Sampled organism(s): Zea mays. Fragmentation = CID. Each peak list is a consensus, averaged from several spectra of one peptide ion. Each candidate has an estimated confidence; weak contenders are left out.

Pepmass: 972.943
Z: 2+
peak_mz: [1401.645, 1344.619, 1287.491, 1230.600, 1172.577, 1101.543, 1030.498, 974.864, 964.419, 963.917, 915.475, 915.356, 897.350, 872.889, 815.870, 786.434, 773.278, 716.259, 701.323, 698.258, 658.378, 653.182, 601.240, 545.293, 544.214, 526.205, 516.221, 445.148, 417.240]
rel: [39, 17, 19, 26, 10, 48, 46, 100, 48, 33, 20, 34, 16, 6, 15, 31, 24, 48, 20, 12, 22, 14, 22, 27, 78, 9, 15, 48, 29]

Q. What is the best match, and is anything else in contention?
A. {"AEDEVGDGAADEQLQELR": "secure, 99%"}

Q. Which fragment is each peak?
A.
* 417.240 = y3
* 545.293 = y4
* 658.378 = y5
* 786.434 = y6
* 915.475 = y7
* 1030.498 = y8
* 1101.543 = y9
* 1172.577 = y10
* 1344.619 = y12
* 1401.645 = y13
* 701.323 = y13(2+)
* 872.889 = y16(2+)
* 445.148 = b4
* 544.214 = b5
* 601.240 = b6
* 716.259 = b7
* 773.278 = b8
* 915.356 = b10
* 1287.491 = b13
* 526.205 = b5-H2O
* 698.258 = b7-H2O
* 897.350 = b10-H2O
* 516.221 = a5
* 963.917 = precursor-H2O(2+)
* 964.419 = precursor-NH3(2+)

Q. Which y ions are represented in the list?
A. y3, y4, y5, y6, y7, y8, y9, y10, y12, y13 and y16.

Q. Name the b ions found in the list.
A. b4, b5, b6, b7, b8, b10 and b13.